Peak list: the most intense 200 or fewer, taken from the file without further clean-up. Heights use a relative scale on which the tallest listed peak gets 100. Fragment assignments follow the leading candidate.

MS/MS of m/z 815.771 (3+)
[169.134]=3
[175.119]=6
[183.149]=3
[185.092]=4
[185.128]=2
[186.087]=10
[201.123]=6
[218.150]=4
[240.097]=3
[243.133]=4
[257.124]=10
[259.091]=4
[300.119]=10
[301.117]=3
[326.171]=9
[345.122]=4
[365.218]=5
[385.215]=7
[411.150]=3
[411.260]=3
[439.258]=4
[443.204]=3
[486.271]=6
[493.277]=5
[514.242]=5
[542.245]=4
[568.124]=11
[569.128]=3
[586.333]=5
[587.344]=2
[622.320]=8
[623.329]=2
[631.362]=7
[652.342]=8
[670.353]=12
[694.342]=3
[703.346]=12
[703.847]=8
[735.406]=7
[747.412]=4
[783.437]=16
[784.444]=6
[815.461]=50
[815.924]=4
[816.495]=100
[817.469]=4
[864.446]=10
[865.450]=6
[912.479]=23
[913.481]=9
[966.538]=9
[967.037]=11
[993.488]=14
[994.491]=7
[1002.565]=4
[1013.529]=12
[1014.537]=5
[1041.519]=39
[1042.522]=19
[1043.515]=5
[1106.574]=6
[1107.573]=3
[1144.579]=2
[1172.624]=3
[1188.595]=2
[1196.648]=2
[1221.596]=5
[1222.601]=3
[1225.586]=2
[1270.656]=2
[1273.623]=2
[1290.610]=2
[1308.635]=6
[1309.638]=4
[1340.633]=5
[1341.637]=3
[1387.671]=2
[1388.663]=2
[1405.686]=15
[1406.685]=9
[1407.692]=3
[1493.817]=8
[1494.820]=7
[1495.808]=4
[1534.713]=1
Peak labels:
b2 186.087
b3-17 240.097
b3 257.124
b4 443.204
b5 514.242
y5 631.362
y13^2 747.412
y17^2 966.538
y17^2 iso1 967.037
y10 1196.648
y13 1493.817
y13 iso1 1494.820
Top candidate: NAAWAPLDLPSIVSEHLPMKQK, probability 90%
Mods: none | Formula: C111H177N29O31S | Theoretical neutral mass: 2444.2886 Da | Explained intensity: 12% | Backbone bonds with an ion: 7 of 21 | Protein match: Germinal-center associated nuclear protein (Mcm3ap, Q9WUU9) | Residues: 1327-1348

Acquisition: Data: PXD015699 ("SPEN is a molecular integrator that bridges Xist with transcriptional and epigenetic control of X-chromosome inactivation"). Derived from Mus musculus. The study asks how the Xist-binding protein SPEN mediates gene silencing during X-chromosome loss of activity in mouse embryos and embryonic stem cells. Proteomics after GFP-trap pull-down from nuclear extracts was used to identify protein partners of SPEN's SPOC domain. The sample: material: nuclear extract; extract: GFP-trap immunoprecipitate. Proteolysis was carried out with trypsin. Note that the data were acquired on Q Exactive HF-X with HCD fragmentation.